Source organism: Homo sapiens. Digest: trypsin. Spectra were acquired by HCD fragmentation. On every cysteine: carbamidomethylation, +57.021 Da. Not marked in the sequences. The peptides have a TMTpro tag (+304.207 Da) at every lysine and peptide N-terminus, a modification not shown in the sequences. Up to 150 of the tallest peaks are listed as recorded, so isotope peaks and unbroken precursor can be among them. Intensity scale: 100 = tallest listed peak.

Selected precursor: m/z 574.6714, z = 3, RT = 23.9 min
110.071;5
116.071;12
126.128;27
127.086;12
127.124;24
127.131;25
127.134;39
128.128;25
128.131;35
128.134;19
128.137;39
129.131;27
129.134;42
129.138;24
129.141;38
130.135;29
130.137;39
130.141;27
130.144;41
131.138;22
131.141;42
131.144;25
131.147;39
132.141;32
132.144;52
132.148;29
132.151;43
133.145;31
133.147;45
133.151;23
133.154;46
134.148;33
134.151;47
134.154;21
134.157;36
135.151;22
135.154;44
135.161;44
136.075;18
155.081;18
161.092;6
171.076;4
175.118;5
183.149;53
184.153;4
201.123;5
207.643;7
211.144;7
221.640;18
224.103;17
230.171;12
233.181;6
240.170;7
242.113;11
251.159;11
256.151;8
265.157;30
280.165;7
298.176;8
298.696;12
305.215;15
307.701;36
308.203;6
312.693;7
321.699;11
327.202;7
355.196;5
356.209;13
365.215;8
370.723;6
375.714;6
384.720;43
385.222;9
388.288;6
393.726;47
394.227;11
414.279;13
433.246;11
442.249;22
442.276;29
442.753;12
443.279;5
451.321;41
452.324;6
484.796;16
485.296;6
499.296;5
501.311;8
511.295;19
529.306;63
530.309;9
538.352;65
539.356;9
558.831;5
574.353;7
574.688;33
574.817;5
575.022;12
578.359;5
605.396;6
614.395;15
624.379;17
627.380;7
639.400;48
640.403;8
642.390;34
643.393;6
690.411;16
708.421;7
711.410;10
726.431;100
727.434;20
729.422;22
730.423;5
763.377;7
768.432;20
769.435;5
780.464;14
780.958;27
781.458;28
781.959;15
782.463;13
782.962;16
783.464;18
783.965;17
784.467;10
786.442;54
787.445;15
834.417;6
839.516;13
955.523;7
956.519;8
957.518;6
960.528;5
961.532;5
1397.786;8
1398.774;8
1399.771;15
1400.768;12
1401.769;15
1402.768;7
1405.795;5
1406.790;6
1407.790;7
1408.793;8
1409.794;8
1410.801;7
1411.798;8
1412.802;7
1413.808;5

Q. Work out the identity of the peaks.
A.
451.321 → y1
538.352 → y2
639.400 → y3
726.431 → y4
839.516 → y5
442.276 → b1
221.640 → b1 2+
529.306 → b2
265.157 → b2 2+
642.390 → b3
321.699 → b3 2+
729.422 → b4
365.215 → b4 2+
786.442 → b5
393.726 → b5 2+
442.249 → b6 2+
708.421 → y4-H2O
511.295 → b2-H2O
256.151 → b2-H2O 2+
624.379 → b3-H2O
312.693 → b3-H2O 2+
711.410 → b4-H2O
356.209 → b4-H2O 2+
768.432 → b5-H2O
384.720 → b5-H2O 2+
433.246 → b6-H2O 2+
414.279 → a1
501.311 → a2
614.395 → a3
127.086 → int. GP-CO
155.081 → int. GP
183.149 → int. PI-CO
201.123 → int. SI
211.144 → int. PI
224.103 → int. SGP-H2O
242.113 → int. SGP
280.165 → int. PIS-H2O
298.176 → int. PIS
355.196 → int. ISGP
110.071 → imm. H
305.215 → intact tag
126.128 → tag reporter
127.124 → tag reporter
127.131 → tag reporter
127.134 → tag reporter
128.128 → tag reporter
128.131 → tag reporter
128.134 → tag reporter
128.137 → tag reporter
129.131 → tag reporter
129.134 → tag reporter
129.138 → tag reporter
129.141 → tag reporter
130.135 → tag reporter
130.137 → tag reporter
130.141 → tag reporter
130.144 → tag reporter
131.138 → tag reporter
131.141 → tag reporter
131.144 → tag reporter
131.147 → tag reporter
132.141 → tag reporter
132.144 → tag reporter
132.148 → tag reporter
132.151 → tag reporter
133.145 → tag reporter
133.147 → tag reporter
133.151 → tag reporter
133.154 → tag reporter
134.148 → tag reporter
134.151 → tag reporter
134.154 → tag reporter
134.157 → tag reporter
135.151 → tag reporter
135.154 → tag reporter
135.161 → tag reporter
184.153 → int. PI-CO 13C
385.222 → b5-H2O 2+ 13C
394.227 → b5 2+ 13C
442.753 → b6 2+ 13C
443.279 → b1 13C
452.324 → y1 13C
530.309 → b2 13C
539.356 → y2 13C
640.403 → y3 13C
643.393 → b3 13C
727.434 → y4 13C
730.423 → b4 13C
769.435 → b5-H2O 13C
787.445 → b5 13C

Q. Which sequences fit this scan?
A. HSISGPISTSK - secure, 99%